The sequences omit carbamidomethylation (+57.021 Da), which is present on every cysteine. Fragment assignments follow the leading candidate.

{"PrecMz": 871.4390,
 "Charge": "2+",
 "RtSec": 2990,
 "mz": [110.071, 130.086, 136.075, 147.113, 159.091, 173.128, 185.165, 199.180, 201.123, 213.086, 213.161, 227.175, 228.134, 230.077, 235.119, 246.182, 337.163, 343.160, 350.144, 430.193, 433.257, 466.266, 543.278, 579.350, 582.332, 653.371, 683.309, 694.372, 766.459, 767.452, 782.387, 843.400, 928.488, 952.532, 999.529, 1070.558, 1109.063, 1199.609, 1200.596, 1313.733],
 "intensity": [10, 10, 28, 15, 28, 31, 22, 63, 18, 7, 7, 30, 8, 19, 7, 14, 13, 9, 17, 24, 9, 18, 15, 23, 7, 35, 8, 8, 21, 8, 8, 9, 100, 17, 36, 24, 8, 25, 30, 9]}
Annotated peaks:
147.113 → y1 +K
246.182 → y2 +V
466.266 → y4 +GY
579.350 → y5 +I
694.372 → y6 +D
928.488 → y8 +PH
999.529 → y9 +A
1070.558 → y10 +A
1199.609 → y11 +E
201.123 → b2 +SI
430.193 → b4 +DN
543.278 → b5 +L
130.086 → y1-17
173.128 → a2
228.134 → NL internal
230.077 → DN internal
235.119 → PH internal
343.160 → IDN internal
350.144 → PHD internal
110.071 → Imm-H
136.075 → Imm-Y
Candidate: SIDNLEAAPHDIGYVK (0.99)
Mods: none
From protein: N-acetyl-D-glucosamine kinase (NAGK, Q9UJ70)
Species: Homo sapiens
Precursor neutral mass: 1740.863 Da

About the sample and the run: Derived from Homo sapiens. Note that fragmentation was by HCD.